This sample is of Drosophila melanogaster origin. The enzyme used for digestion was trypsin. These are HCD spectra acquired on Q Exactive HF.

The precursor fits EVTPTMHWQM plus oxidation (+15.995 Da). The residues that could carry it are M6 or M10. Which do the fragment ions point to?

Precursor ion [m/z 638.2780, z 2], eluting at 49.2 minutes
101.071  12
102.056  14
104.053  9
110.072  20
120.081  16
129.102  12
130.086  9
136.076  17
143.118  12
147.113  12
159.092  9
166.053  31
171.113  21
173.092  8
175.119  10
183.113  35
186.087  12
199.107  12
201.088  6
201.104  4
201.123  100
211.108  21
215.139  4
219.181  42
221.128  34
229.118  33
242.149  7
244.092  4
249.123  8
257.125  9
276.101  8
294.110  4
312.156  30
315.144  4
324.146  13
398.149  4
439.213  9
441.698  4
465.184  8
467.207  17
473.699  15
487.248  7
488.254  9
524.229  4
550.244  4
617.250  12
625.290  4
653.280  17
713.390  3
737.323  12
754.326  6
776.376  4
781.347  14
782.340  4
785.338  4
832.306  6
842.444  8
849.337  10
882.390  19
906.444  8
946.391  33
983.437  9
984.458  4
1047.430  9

Take y1 at 166.053, y2 at 294.110 and y4 at 617.250: this evidence fits M10 and not M6. The modified residue is M10: EVTPTMHWQM[+15.9949].

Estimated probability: 99%
Interpreted peaks: 101.071 is Imm-Q; 102.056 is a1; 104.053 is Imm-M; 110.072 is Imm-H; 159.092 is Imm-W; 166.053 is y1; 171.113 is internal TP-CO; 199.107 is internal TP; 201.123 is a2; 211.108 is b2-H2O; 229.118 is b2; 276.101 is y2-H2O; 294.110 is y2; 312.156 is b3-H2O; 315.144 is internal WQ; 324.146 is internal HW; 441.698 is y7-CH4SO++; 465.184 is y7-NH3++; 467.207 is internal PTMH; 473.699 is y7++; 617.250 is y4; 781.347 is internal PTMHWQ; 785.338 is y6-CH4SO; 832.306 is y6-NH3; 849.337 is y6; 882.390 is y7-CH4SO; 946.391 is y7; 983.437 is y8-CH4SO; 1047.430 is y8